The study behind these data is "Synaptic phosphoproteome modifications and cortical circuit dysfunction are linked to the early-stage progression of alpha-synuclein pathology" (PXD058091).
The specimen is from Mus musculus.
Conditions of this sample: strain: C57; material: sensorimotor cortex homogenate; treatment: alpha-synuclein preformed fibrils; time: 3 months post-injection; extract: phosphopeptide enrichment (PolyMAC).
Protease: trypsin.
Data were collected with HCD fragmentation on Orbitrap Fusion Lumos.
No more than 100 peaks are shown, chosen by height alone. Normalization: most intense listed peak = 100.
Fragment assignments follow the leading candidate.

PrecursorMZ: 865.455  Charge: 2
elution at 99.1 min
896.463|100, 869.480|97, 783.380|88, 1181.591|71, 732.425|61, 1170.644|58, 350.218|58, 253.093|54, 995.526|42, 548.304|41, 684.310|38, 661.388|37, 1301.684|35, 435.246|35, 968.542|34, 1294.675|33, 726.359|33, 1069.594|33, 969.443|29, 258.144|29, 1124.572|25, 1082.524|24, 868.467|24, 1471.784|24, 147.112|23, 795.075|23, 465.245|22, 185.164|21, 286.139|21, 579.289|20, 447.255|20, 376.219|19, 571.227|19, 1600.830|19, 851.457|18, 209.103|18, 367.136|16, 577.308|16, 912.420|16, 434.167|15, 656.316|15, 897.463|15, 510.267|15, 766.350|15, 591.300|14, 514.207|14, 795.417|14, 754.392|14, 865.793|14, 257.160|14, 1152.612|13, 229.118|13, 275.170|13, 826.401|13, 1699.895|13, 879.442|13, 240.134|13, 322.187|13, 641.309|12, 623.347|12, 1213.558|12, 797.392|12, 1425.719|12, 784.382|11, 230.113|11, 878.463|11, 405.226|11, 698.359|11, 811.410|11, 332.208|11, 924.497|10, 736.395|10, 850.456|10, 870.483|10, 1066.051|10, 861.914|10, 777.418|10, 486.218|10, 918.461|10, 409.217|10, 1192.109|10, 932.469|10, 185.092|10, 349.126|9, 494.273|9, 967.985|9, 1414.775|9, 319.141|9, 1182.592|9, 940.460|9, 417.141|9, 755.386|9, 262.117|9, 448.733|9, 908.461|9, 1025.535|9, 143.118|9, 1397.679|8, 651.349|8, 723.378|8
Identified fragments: 896.463 is b8 | 258.144 is y2-NH3 | 868.467 is a8 | 147.112 is y1 | 897.463 is b8 iso1 | 257.160 is y2-H2O | 275.170 is y2 | 698.359 is b6 | 409.217 is y8-NH3^2+ | 448.733 is b8^2+
Peptide candidates:
1) HLGKDFTPAAQAAFQK (very likely, 90%)
Chemical formula: C79H120N22O22
Share of listed intensity explained: 12%
Cleavages seen: 4 of 15
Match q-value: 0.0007
Observed mass: 1728.895 Da
Order not shown by the fragments: H1-F6, T7-P8, A9-F14
Probably mixed in: VIHDNFGIVEGLMTTVHAITATQK/3 at m/z 865.79, with 350.218 is b3 | 376.219 is y3 | 447.255 is y4 | 465.245 is b4 | 548.304 is y5 | 579.289 is b5 | 661.388 is y6 | 726.359 is b6 | 732.425 is y7 | 783.380 is b7 | 869.480 is y8 | 995.526 is b9 | 1069.594 is y10 | 1124.572 is b10 | 1170.644 is y11 | 1181.591 is b11 | 1294.675 is b12 | 1301.684 is y12 | 1414.775 is y13 | 1425.719 is b13 | 1471.784 is y14 | 1600.830 is y15 | 1699.895 is y16